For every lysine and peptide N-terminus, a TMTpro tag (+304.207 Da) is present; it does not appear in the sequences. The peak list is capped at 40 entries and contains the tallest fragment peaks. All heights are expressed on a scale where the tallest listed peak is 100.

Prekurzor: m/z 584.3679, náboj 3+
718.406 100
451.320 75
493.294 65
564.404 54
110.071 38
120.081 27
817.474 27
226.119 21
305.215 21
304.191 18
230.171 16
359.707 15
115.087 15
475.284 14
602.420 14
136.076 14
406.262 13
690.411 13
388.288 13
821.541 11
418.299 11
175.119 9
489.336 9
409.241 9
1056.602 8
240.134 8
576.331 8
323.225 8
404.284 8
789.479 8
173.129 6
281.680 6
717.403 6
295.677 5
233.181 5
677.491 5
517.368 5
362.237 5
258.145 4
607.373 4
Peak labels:
451.320 y1 +K
564.404 y2 +L
677.491 y3 +I
821.541 y5 +GS
406.262 b1 +T
493.294 b2 +S
718.406 b4 +PQ
817.474 b5 +V
475.284 b2-H2O
1056.602 b8-H2O
690.411 a4
789.479 a5
226.119 PQ internal
240.134 LGS-H2O internal
258.145 LGS internal
305.215 cleaved tag
Possible peptides: {"TSPQVLGSILK": "near certain"}
Chemical formula: C67[13C]14H141N15[15N]4O22
Theoretical neutral mass: 1750.0850 Da
Precursor mass error: -1.8 ppm
Explained intensity: 62%
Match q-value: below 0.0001
Protein's organism: Homo sapiens
Neutral mass: 1750.082 Da
Order not shown by the fragments: P3-Q4, G7-S8

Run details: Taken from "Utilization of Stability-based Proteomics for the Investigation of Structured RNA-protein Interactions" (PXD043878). The origin of the sample is Homo sapiens. The sample: strain: LNCaP; material: nuclear lysate. Enzyme used for proteolysis: trypsin. These are HCD spectra acquired on Orbitrap Exploris 480.